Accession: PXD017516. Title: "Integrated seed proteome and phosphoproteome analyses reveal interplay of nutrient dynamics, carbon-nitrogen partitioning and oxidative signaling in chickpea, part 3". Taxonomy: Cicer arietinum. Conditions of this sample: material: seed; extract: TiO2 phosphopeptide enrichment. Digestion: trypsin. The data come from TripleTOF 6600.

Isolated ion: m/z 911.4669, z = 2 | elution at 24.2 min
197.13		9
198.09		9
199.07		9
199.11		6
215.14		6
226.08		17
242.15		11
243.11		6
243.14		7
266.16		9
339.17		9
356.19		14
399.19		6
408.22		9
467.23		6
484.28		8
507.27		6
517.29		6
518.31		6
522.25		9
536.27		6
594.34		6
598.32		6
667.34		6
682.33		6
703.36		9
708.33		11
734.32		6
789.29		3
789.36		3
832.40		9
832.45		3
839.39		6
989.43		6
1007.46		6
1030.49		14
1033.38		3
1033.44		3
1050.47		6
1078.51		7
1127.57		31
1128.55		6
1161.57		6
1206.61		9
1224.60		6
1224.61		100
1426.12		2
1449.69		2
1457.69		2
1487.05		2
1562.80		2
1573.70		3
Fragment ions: int(PT) (199.11), a2 (215.14), int(IQ) (242.15), int(QN) (243.11), b2 (243.14), int(IQN) (356.19), y9^2 (467.23), b4 (484.28), y5 (517.29), b5 (598.32), y7 (703.36), y8 (832.40), y10 (1030.49), y11 (1127.57), y12-H2O (1206.61), y12 (1224.61), y14-NH3 (1449.69), y15-NH3 (1562.80)
Proposed peptides:
- ELIQNPPPTEADVEAAK (99%)
Theoretical neutral mass: 1820.9156 Da
Precursor mass error: +2.0 ppm
From protein: asparagine--tRNA ligase (LOC101493335, A0A1S2YF32)
Organism: Cicer arietinum
Stretches of unproven order: E1-L2, I3-Q4, A11-D12, V13-K17